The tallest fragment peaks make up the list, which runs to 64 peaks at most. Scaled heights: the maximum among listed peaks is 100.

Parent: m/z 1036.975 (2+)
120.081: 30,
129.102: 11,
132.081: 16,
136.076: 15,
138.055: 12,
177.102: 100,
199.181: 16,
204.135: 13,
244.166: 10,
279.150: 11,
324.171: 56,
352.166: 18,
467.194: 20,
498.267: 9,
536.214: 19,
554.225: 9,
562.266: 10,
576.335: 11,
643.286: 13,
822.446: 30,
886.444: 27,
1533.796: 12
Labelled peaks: 244.17 y2 +PK, 562.27 y5 +M(ox)GN, 886.44 y9, 352.17 b2 +(cam)-FF, 467.19 b3 +D, 554.23 b4 +S, 129.10 y1-H2O, 498.27 y5-CH4SO, 822.45 y9-CH4SO, 536.21 b4-H2O, 177.10 a1, 324.17 a2, 120.08 imm(F)
Possible sequences:
1. (cam)-FFDSFGDLSNPGAVM(ox)GNPK [30%]
2. (cam)-FFDSFGDLSNP(ox)GAVMGNPK [5%]

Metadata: Organism(s): Equus caballus. Experimental condition: material: synovial fluid; extract: ProteoMiner depleted. enzyme=trypsin. Acquisition instrument: Q Exactive.